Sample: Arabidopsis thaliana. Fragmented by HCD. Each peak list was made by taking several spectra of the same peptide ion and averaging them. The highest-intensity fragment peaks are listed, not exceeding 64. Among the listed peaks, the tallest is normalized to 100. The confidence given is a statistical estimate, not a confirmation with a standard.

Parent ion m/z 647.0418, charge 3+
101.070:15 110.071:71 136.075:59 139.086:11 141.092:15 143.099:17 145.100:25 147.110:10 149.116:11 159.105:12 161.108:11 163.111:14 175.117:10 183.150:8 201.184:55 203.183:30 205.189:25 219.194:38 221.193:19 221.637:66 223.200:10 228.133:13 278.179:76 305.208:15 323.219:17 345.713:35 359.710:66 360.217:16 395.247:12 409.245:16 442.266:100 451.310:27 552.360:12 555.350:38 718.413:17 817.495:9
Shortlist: {"(itraq8)-HLYVQVIDDTK(itraq8)": "99%"}
Molecular formula: C74[13C]14H143N21[15N]2O25
Calculated mass: 1938.1036 Da
Matched intensity: 61%
Cleavages seen: 6 of 10
Species: Arabidopsis thaliana
Residues the ladder does not order: Q5-D9
Matched peaks:
m/z 442.27: b1
m/z 278.18: b2++
m/z 110.07: immonium H
m/z 221.64: b1++
m/z 359.71: b3++
m/z 136.08: immonium Y
m/z 555.35: b2
m/z 451.31: y1
m/z 718.41: b3
m/z 360.22: b3++ 13C
m/z 409.25: b4++
m/z 101.07: immonium Q
m/z 305.21: whole tag
m/z 228.13: internal VQ
m/z 552.36: y2